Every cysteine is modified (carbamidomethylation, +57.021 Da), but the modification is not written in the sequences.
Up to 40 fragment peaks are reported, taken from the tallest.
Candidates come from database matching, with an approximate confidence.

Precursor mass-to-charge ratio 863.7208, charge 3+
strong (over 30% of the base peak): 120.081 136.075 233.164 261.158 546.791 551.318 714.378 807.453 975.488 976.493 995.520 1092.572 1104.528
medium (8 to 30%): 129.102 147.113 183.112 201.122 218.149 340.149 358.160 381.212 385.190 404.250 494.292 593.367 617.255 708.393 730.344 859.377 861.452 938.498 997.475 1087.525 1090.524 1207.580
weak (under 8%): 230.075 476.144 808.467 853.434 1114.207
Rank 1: EVEMAGIEYMNDDPGMVDVLYAK
Assignment confidence: 99%
Mods: none | Monoisotopic mass: 2588.1485 Da | Bonds covered: 15 of 22 | Organism: Homo sapiens | Order not fixed by the main ion series: E1-E3, M4-G6, Y9-D12
Matched peaks:
  129.102 y1-H2O
  136.075 Y immonium
  147.113 y1
  201.122 a2
  218.149 y2
  230.075 internal ND
  340.149 b3-H2O
  358.160 b3
  381.212 y3
  385.190 internal PGMV
  476.144 internal MNDD
  494.292 y4
  546.791 y10²⁺
  593.367 y5
  617.255 b6
  708.393 y6
  730.344 b7
  807.453 y7
  859.377 b8
  938.498 y8
  995.520 y9
  1092.572 y10
  1207.580 y11

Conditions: The sample analysed here came from Homo sapiens. The spectra were recorded with HCD fragmentation.